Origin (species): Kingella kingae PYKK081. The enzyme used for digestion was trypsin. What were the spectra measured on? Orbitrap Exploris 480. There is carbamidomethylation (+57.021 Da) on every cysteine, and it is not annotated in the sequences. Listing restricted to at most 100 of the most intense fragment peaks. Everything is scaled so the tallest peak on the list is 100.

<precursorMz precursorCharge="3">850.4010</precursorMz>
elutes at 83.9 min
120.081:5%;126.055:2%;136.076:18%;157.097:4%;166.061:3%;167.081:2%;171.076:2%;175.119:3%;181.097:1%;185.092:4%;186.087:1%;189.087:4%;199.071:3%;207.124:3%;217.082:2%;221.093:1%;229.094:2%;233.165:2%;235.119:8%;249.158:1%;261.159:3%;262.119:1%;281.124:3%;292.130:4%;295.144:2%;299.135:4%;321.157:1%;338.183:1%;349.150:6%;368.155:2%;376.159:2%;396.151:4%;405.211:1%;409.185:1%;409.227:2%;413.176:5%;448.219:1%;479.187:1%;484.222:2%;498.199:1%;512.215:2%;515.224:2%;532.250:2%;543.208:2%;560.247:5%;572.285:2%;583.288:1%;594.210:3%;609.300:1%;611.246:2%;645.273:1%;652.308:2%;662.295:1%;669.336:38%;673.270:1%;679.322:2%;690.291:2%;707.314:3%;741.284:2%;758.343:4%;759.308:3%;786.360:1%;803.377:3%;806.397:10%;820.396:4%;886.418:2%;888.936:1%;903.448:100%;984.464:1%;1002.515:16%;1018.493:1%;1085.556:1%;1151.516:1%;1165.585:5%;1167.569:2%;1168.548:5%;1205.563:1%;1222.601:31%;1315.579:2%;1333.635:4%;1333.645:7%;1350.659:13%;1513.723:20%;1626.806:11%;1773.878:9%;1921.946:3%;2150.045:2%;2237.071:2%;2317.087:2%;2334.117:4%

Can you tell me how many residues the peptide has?
The peptide has 21 residues.

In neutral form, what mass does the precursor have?
With 1.00728 as the proton mass, (m/z − 1.00728) × 3 = 2548.181 Da.

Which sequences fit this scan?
{"ESPSNNFFLYQGYVPHPYAYR": "high"}

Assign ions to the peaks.
y(7) at 903.448 | y(5) at 669.336 | y(10) at 1222.601 | y(12) at 1513.723 | Imm-Y at 136.076 | y(8) at 1002.515 | y(11) at 1350.659 | y(13) at 1626.806 | y(6) at 806.397 | y(14) at 1773.878 | int PH at 235.119 | int YQG at 349.150 | y(9) at 1165.585 | int PSNN at 413.176 | int PSNNF at 560.247 | Imm-F at 120.081 | int YQ at 292.130 | y(11)-NH3 at 1333.635 | int SP-CO at 157.097 | int PSN at 299.135 | a(2) at 189.087 | int SP at 185.092 | int PSN-H2O at 281.124 | int PSNNFF at 707.314 | y(1) at 175.119 | int PH-CO at 207.124 | b(2)-H2O at 199.071 | int FL at 261.159 | int NNF at 376.159 | y(5)-NH3 at 652.308 | int FF at 295.144 | b(6)-H2O at 611.246 | int FL-CO at 233.165 | int YQGY at 512.215 | int SP-H2O at 167.081 | b(2) at 217.082 | y(4) at 572.285 | y(7)-NH3 at 886.418 | int NN at 229.094 | int NF at 262.119 | int QGYV at 448.219 | int GY at 221.093 | y(2) at 338.183 | int QG at 186.087 | int LYQ at 405.211 | y(2)-NH3 at 321.157 | y(9)(2+) at 583.288 | int NFF at 409.185

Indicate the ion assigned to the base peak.
What appears at m/z 903.448 is y(7), namely the last 7 residues (PHPYAYR), charge 1+.

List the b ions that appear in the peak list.
b2.